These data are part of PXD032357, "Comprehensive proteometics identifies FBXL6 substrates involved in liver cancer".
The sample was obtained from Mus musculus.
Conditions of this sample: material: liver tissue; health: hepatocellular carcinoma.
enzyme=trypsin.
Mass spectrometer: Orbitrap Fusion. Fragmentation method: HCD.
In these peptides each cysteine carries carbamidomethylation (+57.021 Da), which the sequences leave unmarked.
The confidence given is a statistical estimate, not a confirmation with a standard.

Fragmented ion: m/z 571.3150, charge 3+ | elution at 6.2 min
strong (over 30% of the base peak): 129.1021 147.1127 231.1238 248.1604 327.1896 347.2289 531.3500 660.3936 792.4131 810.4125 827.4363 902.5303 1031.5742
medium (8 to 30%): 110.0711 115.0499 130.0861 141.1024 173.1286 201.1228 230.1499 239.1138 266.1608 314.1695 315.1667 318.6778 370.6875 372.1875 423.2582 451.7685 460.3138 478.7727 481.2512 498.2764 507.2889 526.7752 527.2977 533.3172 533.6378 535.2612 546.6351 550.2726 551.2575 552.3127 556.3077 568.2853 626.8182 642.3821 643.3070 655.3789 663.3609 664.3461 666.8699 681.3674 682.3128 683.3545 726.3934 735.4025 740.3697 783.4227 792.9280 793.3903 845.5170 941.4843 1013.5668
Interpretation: KHTNSLEK[GG]EALVTK, very high
Modifications: a diglycine remnant of ubiquitin on K8; Error: -1.9 ppm; Cleavages seen: 11 of 13; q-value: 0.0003; Protein's organism: Mus musculus; Measured neutral mass: 1710.923 Da; Residues the ladder does not order: K1-H2, T3-N4
What each peak is: 660.3936 is y6 | 248.1604 is y2 | 129.1021 is y1-H2O | 531.3500 is y5 | 810.4125 is b7 | 147.1127 is y1 | 902.5303 is y7 | 347.2289 is y3 | 1031.5742 is y8 | 681.3674 is b6 | 460.3138 is y4 | 266.1608 is b2 | 130.0861 is y1-NH3 | 568.2853 is b5 | 110.0711 is H immonium | 793.3903 is b7-NH3 | 173.1286 is internal SL-CO | 451.7685 is y7++ | 550.2726 is b5-H2O | 663.3609 is b6-H2O | 683.3545 is b11++ | 783.4227 is b13++ | 230.1499 is y2-H2O | 372.1875 is internal EK[GG] | 239.1138 is internal HT | 507.2889 is y8-H2O++ | 201.1228 is internal SL | 642.3821 is y6-H2O | 551.2575 is b5-NH3 | 314.1695 is internal EAL | 664.3461 is b6-NH3 | 1013.5668 is y8-H2O | 315.1667 is internal NSL | 626.8182 is b10++ | 526.7752 is b8++ | 556.3077 is internal K[GG]EAL | 481.2512 is b4